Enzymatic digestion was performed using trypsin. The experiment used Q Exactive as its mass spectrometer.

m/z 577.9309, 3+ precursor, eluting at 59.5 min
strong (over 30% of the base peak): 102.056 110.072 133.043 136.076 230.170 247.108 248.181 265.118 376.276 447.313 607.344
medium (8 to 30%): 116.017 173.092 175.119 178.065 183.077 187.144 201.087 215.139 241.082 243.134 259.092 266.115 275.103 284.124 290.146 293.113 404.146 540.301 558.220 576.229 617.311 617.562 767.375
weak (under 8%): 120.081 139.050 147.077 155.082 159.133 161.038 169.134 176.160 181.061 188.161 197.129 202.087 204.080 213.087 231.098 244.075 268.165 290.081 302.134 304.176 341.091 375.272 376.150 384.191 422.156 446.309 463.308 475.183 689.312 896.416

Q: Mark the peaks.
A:
376.276	y1
447.313	y2
607.344	y3
304.176	y3(2+)
767.375	y4
384.191	y4(2+)
896.416	y5
293.113	b2
422.156	b3
275.103	b2-H2O
404.146	b3-H2O
475.183	b4-H2O
576.229	b5-H2O
689.312	b6-H2O
102.056	a1
265.118	a2
155.082	AT-H2O internal
173.092	AT internal
183.077	EA-H2O internal
187.144	TL-CO internal
197.129	TL-H2O internal
201.087	EA internal
215.139	TL internal
231.098	EE-CO internal
241.082	EE-H2O internal
243.134	LE internal
259.092	EE internal
284.124	EAT-H2O internal
290.081	EC[+57.0215] internal
302.134	EAT internal
133.043	C(cam) immonium
136.076	Y immonium
230.170	cleaved tag

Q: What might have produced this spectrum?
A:
1) EYEATLEEC[+57.0215]C[+57.0215]AK[+229.1629] 99%